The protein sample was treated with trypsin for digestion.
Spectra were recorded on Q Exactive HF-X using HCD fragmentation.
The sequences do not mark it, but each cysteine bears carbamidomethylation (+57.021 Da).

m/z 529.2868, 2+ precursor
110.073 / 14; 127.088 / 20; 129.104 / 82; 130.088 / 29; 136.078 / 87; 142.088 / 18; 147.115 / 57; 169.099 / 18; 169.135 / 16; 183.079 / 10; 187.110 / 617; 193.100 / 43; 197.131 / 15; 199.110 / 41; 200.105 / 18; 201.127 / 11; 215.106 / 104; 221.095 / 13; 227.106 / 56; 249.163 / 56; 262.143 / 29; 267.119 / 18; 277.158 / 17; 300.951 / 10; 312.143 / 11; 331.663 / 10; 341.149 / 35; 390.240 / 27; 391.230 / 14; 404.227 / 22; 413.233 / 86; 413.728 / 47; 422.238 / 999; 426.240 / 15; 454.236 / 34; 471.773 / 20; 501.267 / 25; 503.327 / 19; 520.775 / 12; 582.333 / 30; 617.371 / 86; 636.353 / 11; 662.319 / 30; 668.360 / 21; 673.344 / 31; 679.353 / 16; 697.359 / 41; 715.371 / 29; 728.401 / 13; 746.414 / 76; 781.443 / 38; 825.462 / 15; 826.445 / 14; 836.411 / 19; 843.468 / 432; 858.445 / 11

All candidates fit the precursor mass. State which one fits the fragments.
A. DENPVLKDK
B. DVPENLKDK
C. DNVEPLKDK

DVPENLKDK, candidate B. Matching b and y ions: 5 for A, 10 for B and 5 for C.

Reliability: 0.99
Annotated peaks: 147.12 is y1 +K, 262.14 is y2 +D, 390.24 is y3 +K, 503.33 is y4 +L, 617.37 is y5 +N, 746.41 is y6 +E, 843.47 is y7 +P, 422.24 is y7++, 471.77 is y8++ +V, 215.11 is b2 +DV, 129.10 is y1-H2O, 130.09 is y1-NH3, 728.40 is y6-H2O, 825.46 is y7-H2O, 826.45 is y7-NH3, 413.23 is y7-H2O++, 413.73 is y7-NH3++, 187.11 is a2, 520.78 is parent-NH3++, 169.14 is internal VP-CO, 197.13 is internal VP, 199.11 is internal PE-CO, 227.11 is internal PE, 341.15 is internal PEN, 454.24 is internal PENL, 582.33 is internal PENLK, 697.36 is internal PENLKD